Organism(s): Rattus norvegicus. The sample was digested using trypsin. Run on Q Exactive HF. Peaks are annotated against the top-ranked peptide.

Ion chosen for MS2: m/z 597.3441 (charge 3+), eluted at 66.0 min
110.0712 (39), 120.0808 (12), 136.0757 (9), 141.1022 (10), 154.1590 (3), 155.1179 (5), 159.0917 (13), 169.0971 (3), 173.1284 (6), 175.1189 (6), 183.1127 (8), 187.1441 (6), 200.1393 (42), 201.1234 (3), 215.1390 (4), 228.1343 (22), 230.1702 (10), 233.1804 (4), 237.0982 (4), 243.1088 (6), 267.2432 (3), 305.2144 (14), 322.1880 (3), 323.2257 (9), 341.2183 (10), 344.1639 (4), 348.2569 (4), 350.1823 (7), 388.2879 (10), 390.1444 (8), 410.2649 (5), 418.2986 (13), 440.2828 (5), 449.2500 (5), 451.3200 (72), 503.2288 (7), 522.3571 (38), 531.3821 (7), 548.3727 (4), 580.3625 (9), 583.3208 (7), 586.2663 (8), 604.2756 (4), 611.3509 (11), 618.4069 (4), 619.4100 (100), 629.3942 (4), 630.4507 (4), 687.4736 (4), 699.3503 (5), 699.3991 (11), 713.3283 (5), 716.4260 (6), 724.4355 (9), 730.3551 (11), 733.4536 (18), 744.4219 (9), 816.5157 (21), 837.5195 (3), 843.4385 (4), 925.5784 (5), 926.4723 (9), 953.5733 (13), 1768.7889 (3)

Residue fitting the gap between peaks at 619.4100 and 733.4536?
With a residue mass of 114.0429, asparagine (N) matches the gap of 114.0436.

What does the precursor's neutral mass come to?
It comes to 1789.010 Da, via (m/z − 1.00728) × 3.

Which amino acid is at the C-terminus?
The residue is lysine (K).

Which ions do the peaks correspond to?
| m/z | ion |
|---|---|
| 451.3200 | y1 |
| 522.3571 | y2 |
| 619.4100 | y3 |
| 733.4536 | y4 |
| 228.1343 | b2 |
| 341.2183 | b3 |
| 583.3208 | b5 |
| 730.3551 | b6 |
| 843.4385 | b7 |
| 716.4260 | y4-NH3 |
| 713.3283 | b6-NH3 |
| 926.4723 | b8-H2O |
| 200.1393 | a2 |
| 141.1022 | PA-CO internal |
| 169.0971 | PA internal |
| 187.1441 | LT-CO internal |
| 215.1390 | LT internal |
| 243.1088 | NQ internal |
| 390.1444 | NQM(+15.99) internal |
| 503.2288 | INQM(+15.99) internal |
| 305.2144 | tag ion |

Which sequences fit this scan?
NLINQM(+15.99)LTINPAK(+304.21)
ID confidence: secure
Alternative assignments: none

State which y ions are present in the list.
y1, y2, y3 and y4.

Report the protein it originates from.
Calcium/calmodulin-dependent protein kinase type II subunit beta (Camk2b, P08413), residues 247 to 259; the same sequence is also encoded elsewhere (other genes: 1).

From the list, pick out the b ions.
b2, b3, b5, b6 and b7.

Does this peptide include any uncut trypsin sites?
Missed sites: 0.